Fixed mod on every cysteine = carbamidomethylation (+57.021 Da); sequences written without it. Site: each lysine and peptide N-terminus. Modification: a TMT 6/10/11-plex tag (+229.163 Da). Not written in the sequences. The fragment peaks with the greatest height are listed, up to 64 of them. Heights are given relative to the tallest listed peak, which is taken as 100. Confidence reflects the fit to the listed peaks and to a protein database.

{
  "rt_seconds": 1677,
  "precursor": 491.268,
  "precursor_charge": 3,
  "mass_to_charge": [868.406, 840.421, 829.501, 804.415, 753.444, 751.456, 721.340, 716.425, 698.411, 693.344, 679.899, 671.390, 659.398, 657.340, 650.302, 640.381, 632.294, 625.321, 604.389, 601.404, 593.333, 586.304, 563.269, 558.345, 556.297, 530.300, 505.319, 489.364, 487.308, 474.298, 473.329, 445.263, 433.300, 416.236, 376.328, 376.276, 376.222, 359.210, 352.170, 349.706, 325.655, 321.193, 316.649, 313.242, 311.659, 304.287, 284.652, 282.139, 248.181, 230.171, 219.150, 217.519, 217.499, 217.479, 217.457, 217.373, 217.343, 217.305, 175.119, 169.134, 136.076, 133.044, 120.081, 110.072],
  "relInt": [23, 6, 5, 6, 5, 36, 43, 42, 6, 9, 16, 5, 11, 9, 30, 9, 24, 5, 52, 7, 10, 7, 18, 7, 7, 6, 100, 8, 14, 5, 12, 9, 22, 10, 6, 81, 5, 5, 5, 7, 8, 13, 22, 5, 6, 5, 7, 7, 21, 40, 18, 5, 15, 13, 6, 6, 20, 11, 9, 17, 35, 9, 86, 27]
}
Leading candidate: EGM(ox)SAFVEK
Confidence in the match: near certain, 99%
Mods: oxidation on M3
Matched intensity: 53%
Protein match: Enoyl-CoA hydratase, mitochondrial (Echs1, P14604)
Protein positions: 274-282
Precursor neutral mass: 1470.782 Da
Order not fixed by the main ion series: none
Interpreted peaks:
- 505.32: y2
- 120.08: F immonium
- 376.28: y1
- 604.39: y3
- 721.34: b5
- 230.17: intact tag
- 751.46: y4
- 650.30: b4
- 632.29: b4-H2O
- 868.41: b6
- 563.27: b3
- 487.31: y2-H2O
- 416.24: b2
- 657.34: b5-CH4SO
- 693.34: a5
- 586.30: b4-CH4SO
- 359.21: b1

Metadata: Sample: Rattus norvegicus. Sample details: material: adenohypophysis; multiplexed conditions: negative control and GnRH (gonadorelin) treated. Proteins were cut into peptides with trypsin. Spectra were acquired by HCD fragmentation; the instrument was Q Exactive HF.